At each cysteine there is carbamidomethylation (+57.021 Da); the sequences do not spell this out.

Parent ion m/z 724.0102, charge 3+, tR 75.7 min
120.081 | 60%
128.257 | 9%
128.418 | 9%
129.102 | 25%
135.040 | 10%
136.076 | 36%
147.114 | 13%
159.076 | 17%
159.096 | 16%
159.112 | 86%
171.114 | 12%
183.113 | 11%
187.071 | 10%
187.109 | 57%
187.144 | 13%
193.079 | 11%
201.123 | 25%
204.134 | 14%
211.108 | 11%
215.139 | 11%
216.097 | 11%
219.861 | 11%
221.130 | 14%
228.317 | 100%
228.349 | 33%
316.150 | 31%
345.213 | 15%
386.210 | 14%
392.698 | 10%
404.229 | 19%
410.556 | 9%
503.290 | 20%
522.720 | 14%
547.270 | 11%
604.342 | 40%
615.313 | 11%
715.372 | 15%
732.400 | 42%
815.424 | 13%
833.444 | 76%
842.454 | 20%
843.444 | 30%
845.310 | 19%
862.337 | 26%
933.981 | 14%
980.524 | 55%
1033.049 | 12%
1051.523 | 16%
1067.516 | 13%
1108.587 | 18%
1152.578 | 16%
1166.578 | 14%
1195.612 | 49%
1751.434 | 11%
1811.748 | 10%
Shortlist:
1. QFNNDADGISGAFTQTVQTR (90%)
Calculated mass: 2169.0087 Da; Precursor mass error: +0.0 ppm; Bonds covered: 9 of 19; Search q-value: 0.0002; Observed mass: 2169.009 Da
Peak annotations: 404.229 is y3 +QTR | 503.290 is y4 +V | 604.342 is y5 +T | 732.400 is y6 +Q | 833.444 is y7 +T | 980.524 is y8 +F | 1108.587 is y10 +GA | 1195.612 is y11 +S | 862.337 is b8 | 386.210 is y3-H2O | 715.372 is y6-NH3 | 815.424 is y7-H2O | 845.310 is b8-NH3 | 216.097 is int. SGA | 120.081 is imm. F

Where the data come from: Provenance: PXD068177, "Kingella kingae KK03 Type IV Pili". Sample: Kingella kingae PYKK081. Peptides were generated by digestion with trypsin. Data were collected on Orbitrap Exploris 480.